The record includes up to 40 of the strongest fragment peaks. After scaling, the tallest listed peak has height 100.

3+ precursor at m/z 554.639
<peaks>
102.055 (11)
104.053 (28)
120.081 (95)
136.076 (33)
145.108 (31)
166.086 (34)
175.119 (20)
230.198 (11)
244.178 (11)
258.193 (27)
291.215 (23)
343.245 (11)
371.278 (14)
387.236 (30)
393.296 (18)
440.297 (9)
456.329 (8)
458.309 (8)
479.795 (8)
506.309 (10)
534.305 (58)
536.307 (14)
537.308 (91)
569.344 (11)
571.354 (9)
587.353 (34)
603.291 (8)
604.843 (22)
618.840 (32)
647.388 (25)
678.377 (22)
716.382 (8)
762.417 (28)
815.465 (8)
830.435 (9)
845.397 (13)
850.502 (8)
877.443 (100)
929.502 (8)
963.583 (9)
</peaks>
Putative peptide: [+144.1021]-VVLDDK[+144.1021]DYFLF
Probability: 99%
Calculated monoisotopic mass: 1660.8956 Da
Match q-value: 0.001
Neutral mass: 1660.895 Da
Termini: one end was not made by the enzyme
Residues whose order the peaks leave open: D5-K6, F9-L10
Ions assigned: 120.081 immonium F | 136.076 immonium Y | 145.108 cleaved tag | 166.086 y1 | 244.178 b1 | 343.245 b2 | 456.329 b3 | 479.795 b6^2+ | 537.308 b7^2+ | 571.354 b4 | 618.840 b8^2+

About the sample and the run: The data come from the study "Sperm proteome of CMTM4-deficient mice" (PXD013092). The biological source of the sample is Mus musculus. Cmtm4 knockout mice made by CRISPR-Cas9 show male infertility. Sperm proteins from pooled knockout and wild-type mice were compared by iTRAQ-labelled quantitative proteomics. Protease used: trypsin. MS/MS acquired on Q Exactive.